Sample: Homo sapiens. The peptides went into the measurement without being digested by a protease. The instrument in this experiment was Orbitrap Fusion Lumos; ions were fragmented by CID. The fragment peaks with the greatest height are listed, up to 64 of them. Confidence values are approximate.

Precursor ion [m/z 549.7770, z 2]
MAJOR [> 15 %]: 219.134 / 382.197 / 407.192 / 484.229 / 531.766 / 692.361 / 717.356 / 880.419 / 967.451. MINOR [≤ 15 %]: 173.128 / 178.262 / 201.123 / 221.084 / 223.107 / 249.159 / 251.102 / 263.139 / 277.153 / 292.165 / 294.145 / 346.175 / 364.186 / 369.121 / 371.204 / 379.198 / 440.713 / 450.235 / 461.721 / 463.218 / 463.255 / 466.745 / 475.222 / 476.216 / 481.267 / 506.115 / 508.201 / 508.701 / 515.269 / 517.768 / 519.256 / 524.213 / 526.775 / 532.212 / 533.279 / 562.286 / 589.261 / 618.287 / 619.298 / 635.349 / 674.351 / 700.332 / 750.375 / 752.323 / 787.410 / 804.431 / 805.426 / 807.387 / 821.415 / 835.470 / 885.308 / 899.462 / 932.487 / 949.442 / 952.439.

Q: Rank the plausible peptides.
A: KYDPNVYSI
Match confidence: very high, 99%

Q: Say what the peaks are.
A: b6 at 717.356, b7 at 880.419, y3 at 382.197, b8 at 967.451, b8^2 at 484.229, y2 at 219.134, b3 at 407.192, y6 at 692.361, internal YS at 251.102, y3-H2O at 364.186, y6-H2O at 674.351, b8-H2O at 949.442, b5 at 618.287, b8-H2O^2 at 475.222, b7^2 at 440.713, internal YS-CO at 223.107, y4 at 481.267, y7 at 807.387, b2 at 292.165, y4-H2O at 463.255, y8-H2O at 952.439, y2-H2O at 201.123, internal VY at 263.139, a3 at 379.198, b6-NH3 at 700.332
Looks chimeric with: LYADVGGKQF [z=2] - b2 at 277.153, y2 at 294.145, b4 at 463.218, b5 at 562.286, y6 at 635.349, y7 at 750.375, y8 at 821.415, b9 at 932.487